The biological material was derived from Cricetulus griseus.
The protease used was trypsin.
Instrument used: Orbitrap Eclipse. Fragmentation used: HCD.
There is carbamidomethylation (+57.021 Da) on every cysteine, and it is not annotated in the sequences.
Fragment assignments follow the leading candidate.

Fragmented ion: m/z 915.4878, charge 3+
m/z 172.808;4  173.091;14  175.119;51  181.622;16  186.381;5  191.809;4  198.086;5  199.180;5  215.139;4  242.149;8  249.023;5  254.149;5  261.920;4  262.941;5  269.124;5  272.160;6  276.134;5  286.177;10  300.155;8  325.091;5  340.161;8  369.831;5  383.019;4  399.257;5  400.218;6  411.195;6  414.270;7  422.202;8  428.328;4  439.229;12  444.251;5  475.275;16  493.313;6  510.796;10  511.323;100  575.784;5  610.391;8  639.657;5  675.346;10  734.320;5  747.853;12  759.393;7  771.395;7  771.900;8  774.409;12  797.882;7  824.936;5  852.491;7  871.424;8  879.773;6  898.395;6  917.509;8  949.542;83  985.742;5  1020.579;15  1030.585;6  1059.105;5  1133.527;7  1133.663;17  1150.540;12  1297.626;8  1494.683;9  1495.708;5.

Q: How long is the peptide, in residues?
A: It contains 26 residues.

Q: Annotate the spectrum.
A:
ion	m/z
y4	414.270
y5 +P	511.323
y6 +V	610.391
y9 +GNA	852.491
y10 +P	949.542
y10++	475.275
y11 +A	1020.579
y11++	510.796
y12 +L	1133.663
b3 +GTL	272.160
b4 +Q	400.218
b6 +QF	675.346
b7 +V	774.409
b10 +DNF	1150.540
b11 +F	1297.626
b3-H2O	254.149
b8-H2O	871.424
b10-NH3	1133.527
b13-H2O	1494.683
TL internal	215.139
LQ internal	242.149
PGN internal	269.124
QF internal	276.134
APGN internal	340.161
PGNAV internal	439.229

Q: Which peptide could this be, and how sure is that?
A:
  GTLQQFVDNFFQSVLAPGNAVPPAVK, probability 99%

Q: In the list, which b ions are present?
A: b3, b4, b6, b7, b10 and b11.

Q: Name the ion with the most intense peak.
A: Peak m/z 511.323 -> y5: the last 5 residues (PPAVK), charge 1+.